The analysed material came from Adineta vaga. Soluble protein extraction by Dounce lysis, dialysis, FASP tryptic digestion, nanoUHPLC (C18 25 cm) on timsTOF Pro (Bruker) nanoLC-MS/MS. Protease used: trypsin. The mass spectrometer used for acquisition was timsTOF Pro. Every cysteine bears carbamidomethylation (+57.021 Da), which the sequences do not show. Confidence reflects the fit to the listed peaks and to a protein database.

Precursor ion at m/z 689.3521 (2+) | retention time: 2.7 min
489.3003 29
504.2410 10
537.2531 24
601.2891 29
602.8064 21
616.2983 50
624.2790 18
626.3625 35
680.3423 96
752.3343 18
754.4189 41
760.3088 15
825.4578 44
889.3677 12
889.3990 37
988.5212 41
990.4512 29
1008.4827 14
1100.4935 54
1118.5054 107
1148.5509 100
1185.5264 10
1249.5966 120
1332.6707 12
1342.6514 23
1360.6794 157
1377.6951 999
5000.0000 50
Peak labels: y4 (489.30); b10^2 (616.30); b5 (624.28); y5 (626.36); parent-18^2 (680.34); b6 (752.33); y6 (754.42); y7 (825.46); b7 (889.40); y8 (988.52); b8 (990.45); b9-18 (1100.49); b9 (1118.51); y9 (1148.55); y10 (1249.60); parent (1377.70)
Putative peptide: KTCYAQHTQIK, 0.99
Modifications: only the fixed ones
Molecular formula: C59H96N18O18S
Precursor mass error: +1.9 ppm
Backbone bonds with an ion: 10 of 10
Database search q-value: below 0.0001
Protein match: Small ribosomal subunit protein eS1 (BJG266_LOCUS2917, A0A814ETJ6)
Precursor neutral mass: 1376.690 Da